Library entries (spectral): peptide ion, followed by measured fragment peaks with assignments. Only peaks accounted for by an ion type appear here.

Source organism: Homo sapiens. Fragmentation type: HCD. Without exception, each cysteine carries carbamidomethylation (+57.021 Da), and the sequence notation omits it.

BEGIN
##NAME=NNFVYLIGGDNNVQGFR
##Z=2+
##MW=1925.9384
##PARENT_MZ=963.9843
Ion m/z, height %, ion
120.082, 4, Imm-F
136.077, 11, Imm-Y
175.120, 12, y1
229.095, 31, b2
348.170, 3, a3
359.137, 5, b3-NH3
361.189, 4, int NFV
376.164, 59, b3
379.212, 14, y3
475.234, 29, b4
507.271, 13, y4
621.270, 5, b5-NH3
638.298, 14, b5
734.358, 12, b6-NH3
751.383, 14, b6
834.424, 3, y7
847.439, 15, b7-NH3
864.468, 12, b7
904.463, 3, b8-NH3
954.969, 11, precursor-H2O(2+)
955.465, 16, precursor-NH3(2+)
1006.476, 29, y9
1063.502, 100, y10
1176.587, 31, y11
1289.677, 20, y12
1452.732, 29, y13
END
Assignment confidence: 0.99